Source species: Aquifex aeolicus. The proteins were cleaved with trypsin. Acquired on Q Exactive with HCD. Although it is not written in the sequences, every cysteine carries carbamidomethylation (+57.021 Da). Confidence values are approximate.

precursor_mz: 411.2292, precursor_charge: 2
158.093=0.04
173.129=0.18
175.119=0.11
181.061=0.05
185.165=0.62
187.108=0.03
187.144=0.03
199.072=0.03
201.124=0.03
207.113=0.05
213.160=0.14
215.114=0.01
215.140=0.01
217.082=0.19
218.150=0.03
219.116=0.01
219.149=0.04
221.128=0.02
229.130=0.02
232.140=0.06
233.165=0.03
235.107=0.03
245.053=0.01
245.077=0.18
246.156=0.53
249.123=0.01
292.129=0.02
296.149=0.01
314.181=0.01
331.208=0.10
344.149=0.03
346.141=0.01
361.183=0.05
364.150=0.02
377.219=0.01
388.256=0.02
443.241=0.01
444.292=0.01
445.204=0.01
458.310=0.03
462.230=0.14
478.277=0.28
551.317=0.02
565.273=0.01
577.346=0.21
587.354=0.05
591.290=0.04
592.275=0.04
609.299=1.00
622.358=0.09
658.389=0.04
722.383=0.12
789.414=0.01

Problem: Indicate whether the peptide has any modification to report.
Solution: Nope.

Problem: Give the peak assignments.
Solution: [(175.119, "y1 +R"), (246.156, "y2 +A"), (361.183, "y3 +D"), (462.230, "y4 +T"), (609.299, "y5 +F"), (722.383, "y6 +I"), (213.160, "b2 +VI"), (158.093, "y1-17"), (229.130, "y2-17"), (445.204, "y4-17"), (591.290, "y5-18"), (592.275, "y5-17"), (296.149, "y5-18(2+)"), (185.165, "a2"), (199.072, "internal TD-18"), (217.082, "internal TD"), (221.128, "internal FT-28"), (249.123, "internal FT"), (346.141, "internal FTD-18"), (364.150, "internal FTD")]

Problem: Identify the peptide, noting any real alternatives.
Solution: VIFTDAR
Probability: 99%

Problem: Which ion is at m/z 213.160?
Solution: At m/z 213.160 the ion is b2, which denotes the first 2 residues (VI), charge 1+.